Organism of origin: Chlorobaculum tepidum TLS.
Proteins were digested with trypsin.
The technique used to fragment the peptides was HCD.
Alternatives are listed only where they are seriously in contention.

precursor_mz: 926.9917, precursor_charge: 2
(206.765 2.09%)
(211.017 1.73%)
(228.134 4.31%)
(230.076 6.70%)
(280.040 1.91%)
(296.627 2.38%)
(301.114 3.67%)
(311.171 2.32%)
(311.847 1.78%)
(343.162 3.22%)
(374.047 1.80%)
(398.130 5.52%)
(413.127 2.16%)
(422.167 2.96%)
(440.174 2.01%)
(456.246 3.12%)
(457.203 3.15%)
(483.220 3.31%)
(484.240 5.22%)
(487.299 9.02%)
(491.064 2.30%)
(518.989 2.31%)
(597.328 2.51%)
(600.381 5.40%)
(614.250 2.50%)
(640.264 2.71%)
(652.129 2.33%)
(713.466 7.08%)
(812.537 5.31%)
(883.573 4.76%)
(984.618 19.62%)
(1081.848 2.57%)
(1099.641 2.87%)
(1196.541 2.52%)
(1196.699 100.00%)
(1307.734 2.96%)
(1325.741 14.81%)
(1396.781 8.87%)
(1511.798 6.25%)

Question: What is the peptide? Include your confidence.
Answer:
- GGLNDAEPDTAVLLGLAAR [0.99]

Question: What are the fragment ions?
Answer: 487.299 y5 | 600.381 y6 | 713.466 y7 | 812.537 y8 | 883.573 y9 | 984.618 y10 | 1099.641 y11 | 1196.699 y12 | 1325.741 y13 | 1396.781 y14 | 1511.798 y15 | 228.134 b3 | 457.203 b5 | 1307.734 y13-H2O | 440.174 b5-NH3 | 640.264 b7-NH3 | 230.076 int(ND) | 301.114 int(NDA) | 343.162 int(LND) | 484.240 int(PDTAV) | 597.328 int(PDTAVL)

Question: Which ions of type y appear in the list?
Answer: y5, y6, y7, y8, y9, y10, y11, y12, y13, y14 and y15.

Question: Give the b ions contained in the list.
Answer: b3 and b5.